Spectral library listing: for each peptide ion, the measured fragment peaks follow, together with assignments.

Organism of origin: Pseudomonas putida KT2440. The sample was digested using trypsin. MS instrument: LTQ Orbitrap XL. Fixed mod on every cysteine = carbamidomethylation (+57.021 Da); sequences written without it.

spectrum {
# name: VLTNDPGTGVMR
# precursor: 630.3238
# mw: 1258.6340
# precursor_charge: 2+
129.10(1),
175.12(1) [y1],
185.16(45) [a2],
189.09(3),
210.02(6),
213.16(29) [b2],
215.14(3) [int. LT],
216.10(7) [int. TN],
217.08(1),
307.66(5),
314.21(2) [b3],
331.12(18) [int. TND],
359.19(5) [y7^2],
462.25(3) [y4],
517.26(3),
525.26(2) [b5-18],
614.31(19),
620.32(4) [y6],
715.36(3),
717.37(100) [y7],
832.39(9) [y8],
946.43(10) [y9],
1047.49(29) [y10]
}
Est. probability: 99%

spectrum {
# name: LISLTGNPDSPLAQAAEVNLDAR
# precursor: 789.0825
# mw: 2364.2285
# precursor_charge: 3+
175.12(14) [y1],
199.18(18) [a2],
200.10(9) [int. AQ],
227.18(14) [b2],
246.16(51) [y2],
474.26(8) [y4],
588.31(35) [y5],
634.31(9),
687.38(45) [y6],
699.40(12) [b7],
709.35(16),
724.37(4),
724.88(27),
798.41(11) [y7-18],
816.42(55) [y7],
887.46(100) [y8],
958.49(60) [y9],
980.50(21) [b10-18],
998.50(9) [b10],
1086.55(20) [y10],
1157.58(8) [y11],
1448.73(15)
}
Est. probability: 99%